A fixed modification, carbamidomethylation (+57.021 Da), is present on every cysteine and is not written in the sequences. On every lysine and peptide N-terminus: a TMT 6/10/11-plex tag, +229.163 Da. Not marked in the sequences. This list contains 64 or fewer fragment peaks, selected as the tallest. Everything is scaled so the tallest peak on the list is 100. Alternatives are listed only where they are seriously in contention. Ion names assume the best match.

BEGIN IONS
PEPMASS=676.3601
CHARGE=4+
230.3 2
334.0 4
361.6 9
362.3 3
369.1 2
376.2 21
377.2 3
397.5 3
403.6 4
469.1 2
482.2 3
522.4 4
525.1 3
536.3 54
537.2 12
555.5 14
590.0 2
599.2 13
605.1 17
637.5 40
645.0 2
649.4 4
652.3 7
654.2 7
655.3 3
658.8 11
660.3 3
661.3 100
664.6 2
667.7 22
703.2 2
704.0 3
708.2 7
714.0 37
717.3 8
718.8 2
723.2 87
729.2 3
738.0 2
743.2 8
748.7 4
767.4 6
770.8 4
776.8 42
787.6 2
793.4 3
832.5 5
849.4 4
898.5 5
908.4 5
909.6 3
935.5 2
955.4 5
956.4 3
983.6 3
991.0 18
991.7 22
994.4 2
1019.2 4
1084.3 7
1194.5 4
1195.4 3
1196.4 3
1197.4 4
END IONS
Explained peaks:
- y1, 376.2
- y2, 536.3
- y3 2+, 361.6
- y4, 793.4
- y5, 908.4
- y13 2+, 983.6
- y14 2+, 1019.2
- b2, 482.2
- b8 2+, 605.1
- b12 2+, 832.5
- b12 3+, 555.5
- b13 3+, 599.2
- b14 3+, 637.5
- b15 2+, 991.0
- b15 3+, 661.3
- b16 3+, 723.2
- b17 3+, 776.8
- y1 isotope, 377.2
- y2 isotope, 537.2
- y5 isotope, 909.6
Candidate: DHIAAGGKPVCVMDAWCK [99%]
Formula: C110[13C]12H195N28[15N]3O31S3 | Calculated monoisotopic mass: 2701.4111 Da | Backbone bonds with an ion: 10 of 17 | Source protein: C-22 sterol desaturase ERG5 (ERG5, P54781) | Species: Saccharomyces cerevisiae | Measured neutral mass: 2701.411 Da | Order taken from the database: D1-H2, I3-A4, G6-K8, P9-V12

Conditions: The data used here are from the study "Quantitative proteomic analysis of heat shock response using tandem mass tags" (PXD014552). Sample species: Saccharomyces cerevisiae. Reduction (TCEP), alkylation (iodoacetamide), chloroform-methanol cleanup, trypsin digestion, Sep-Pak desalting, TMT 2-plex labelling, basic-pH C18 fractionation into super-fractions, nano-LC C18 on Orbitrap Fusion/Lumos with CID MS2 ion trap and SPS-HCD MS3 (multinotch). Fragment m/z values are accurate only to about 0.5.